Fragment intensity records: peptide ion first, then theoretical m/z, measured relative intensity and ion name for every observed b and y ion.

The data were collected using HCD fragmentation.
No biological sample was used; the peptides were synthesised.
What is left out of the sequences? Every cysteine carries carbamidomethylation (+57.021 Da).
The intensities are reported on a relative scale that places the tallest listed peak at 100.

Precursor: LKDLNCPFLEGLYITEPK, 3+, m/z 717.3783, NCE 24
147.113(2.0) y1+, 242.186(8.0) b2+, 244.166(33.0) y2+, 357.213(3.0) b3+, 372.689(3.0) b6++, 373.208(12.0) y3+, 375.705(13.0) y6++, 421.215(5.0) b7++, 432.247(5.0) y7++, 460.758(3.0) y8++
470.297(5.0) b4+, 474.256(36.0) y4+, 494.750(15.0) b8++, 525.279(3.0) y9++, 551.292(13.0) b9++, 581.821(5.0) y10++, 584.340(7.0) b5+, 587.340(53.0) y5+, 615.813(14.0) b10++, 644.324(22.0) b11++
700.866(13.0) b12++, 703.882(18.0) y12++, 744.371(23.0) b6+, 750.403(100.0) y6+, 782.397(7.0) b13++, 783.897(7.0) y13++, 838.939(3.0) b14++, 841.424(3.0) b7+, 863.487(19.0) y7+, 889.463(4.0) b15++
920.509(91.0) y8+, 953.985(2.0) b16++, 954.974(2.0) y16++, 988.492(39.0) b8+, 1019.022(1.0) y17++, 1049.551(67.0) y9+, 1101.576(18.0) b9+, 1162.635(23.0) y10+, 1230.619(8.0) b10+, 1287.640(13.0) b11+
1309.704(3.0) y11+, 1400.724(7.0) b12+, 1406.757(4.0) y12+, 1563.788(1.0) b13+

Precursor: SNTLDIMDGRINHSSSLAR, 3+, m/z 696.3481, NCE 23
202.082(20.0) b2+, 303.130(20.0) b3+, 599.326(20.0) y11++, 656.839(20.0) y12++, 722.360(60.0) y13++, 778.902(40.0) y14++, 836.415(100.0) y15++, 892.957(40.0) y16++, 943.481(40.0) y17++

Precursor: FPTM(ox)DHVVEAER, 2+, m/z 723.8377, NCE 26
175.119(29.4) y1+, 245.128(20.6) b2+, 304.162(2.9) y2+, 346.176(8.8) b3+, 375.199(29.4) y3+, 493.212(2.9) b4+, 504.241(17.7) y4+, 551.253(17.7) y9++, 601.777(64.7) y10++, 603.310(41.2) y5+
608.238(20.6) b5+, 650.304(100.0) y11++, 702.378(29.4) y6+, 745.297(11.8) b6+, 839.437(50.0) y7+, 844.366(11.8) b7+, 943.434(8.8) b8+, 954.464(20.6) y8+, 1072.477(8.8) b9+, 1101.499(2.9) y9+
1202.547(26.5) y10+

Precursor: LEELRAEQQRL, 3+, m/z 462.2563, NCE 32
243.134(9.0) b2+, 288.203(2.0) y2+, 416.262(3.0) y3+, 450.754(16.0) y7++, 507.296(35.0) y8++, 544.320(8.0) y4+, 571.817(76.0) y9++, 627.333(15.0) b10++, 636.339(100.0) y10++, 673.363(4.0) y5+
744.400(9.0) y6+

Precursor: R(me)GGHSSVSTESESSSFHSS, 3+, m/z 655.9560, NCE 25
255.133(6.0) b5++, 298.649(25.0) b6++, 330.141(24.0) y3+, 348.183(57.0) b7++, 391.699(48.0) b8++, 422.226(5.0) b4+, 442.223(18.0) b9++, 477.209(8.0) y4+, 506.744(100.0) b10++, 550.260(61.0) b11++
564.241(24.0) y5+, 592.739(8.0) y11++, 596.290(6.0) b6+, 614.781(48.0) b12++, 636.255(6.0) y12++, 651.273(27.0) y6+, 658.297(33.0) b13++, 695.358(42.0) b7+, 738.305(73.0) y7+, 782.390(8.0) b8+
867.348(42.0) y8+, 883.438(8.0) b9+, 954.380(93.0) y9+, 1012.481(6.0) b10+, 1083.422(34.0) y10+, 1184.470(25.0) y11+, 1271.502(38.0) y12+

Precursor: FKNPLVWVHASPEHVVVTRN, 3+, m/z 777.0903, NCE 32
133.061(22.0) y1+, 276.171(63.0) b2+, 390.214(76.0) b3+, 412.741(15.0) y7++, 489.278(16.0) y4+, 525.788(16.0) y9++, 569.304(15.0) y10++, 588.346(39.0) y5+, 673.352(58.0) y12++, 687.415(21.0) y6+
722.886(30.0) y13++, 815.926(48.0) y14++, 824.474(21.0) y7+, 865.460(29.0) y15++, 922.002(8.0) y16++, 953.516(34.0) y8+, 970.531(100.0) y17++, 1027.550(35.0) y18++, 1050.569(57.0) y9+, 1137.601(46.0) y10+
1208.638(45.0) y11+, 1345.697(48.0) y12+, 1444.766(12.0) y13+, 1630.845(8.0) y14+

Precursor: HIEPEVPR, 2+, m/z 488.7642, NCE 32
175.119(9.0) y1+, 251.150(79.0) b2+, 272.172(13.0) y2+, 299.171(7.0) y5++, 371.240(22.0) y3+, 380.193(15.0) b3+, 500.283(3.0) y4+, 597.336(100.0) y5+, 606.288(3.0) b5+, 705.357(3.0) b6+
726.378(92.0) y6+, 839.462(41.0) y7+

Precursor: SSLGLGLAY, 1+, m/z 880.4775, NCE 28
175.071(2.7) b2+, 182.081(6.8) y1+, 253.118(52.1) y2+, 288.155(6.8) b3+, 345.177(80.8) b4+, 423.224(27.4) y4+, 458.261(54.8) b5+, 515.282(97.3) b6+, 536.308(24.7) y5+, 593.329(54.8) y6+
628.366(100.0) b7+, 699.404(72.6) b8+, 706.413(31.5) y7+, 793.445(1.4) y8+

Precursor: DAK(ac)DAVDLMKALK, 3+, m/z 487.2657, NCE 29
147.113(21.0) y1+, 187.071(43.0) b2+, 260.197(11.0) y2+, 295.688(2.0) y5++, 331.234(20.0) y3+, 352.230(10.0) y6++, 357.177(55.0) b3+, 409.744(10.0) y7++, 459.329(13.0) y4+, 472.204(9.0) b4+
494.797(25.0) y9++, 543.241(9.0) b5+, 552.310(100.0) y10++, 590.369(25.0) y5+, 637.363(88.0) y11++, 672.881(6.0) y12++, 703.453(23.0) y6+, 818.480(64.0) y7+, 917.549(17.0) y8+, 988.586(15.0) y9+
1103.613(6.0) y10+

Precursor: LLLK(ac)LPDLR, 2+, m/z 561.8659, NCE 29
175.119(7.0) y1+, 227.175(70.0) b2+, 288.203(79.0) y2+, 340.259(11.0) b3+, 392.240(10.0) y6++, 448.782(55.0) y7++, 500.283(77.0) y4+, 505.324(10.0) y8++, 510.365(28.0) b4+, 613.367(87.0) y5+
623.449(10.0) b5+, 783.472(81.0) y6+, 896.556(100.0) y7+, 1009.640(9.0) y8+

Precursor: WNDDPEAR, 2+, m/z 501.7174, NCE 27
175.119(5.0) y1+, 236.629(4.0) y4++, 246.156(18.0) y2+, 301.130(8.0) b2+, 375.199(3.0) y3+, 416.156(1.0) b3+, 472.251(100.0) y4+, 531.183(3.0) b4+, 587.278(21.0) y5+, 702.305(45.0) y6+
816.348(42.0) y7+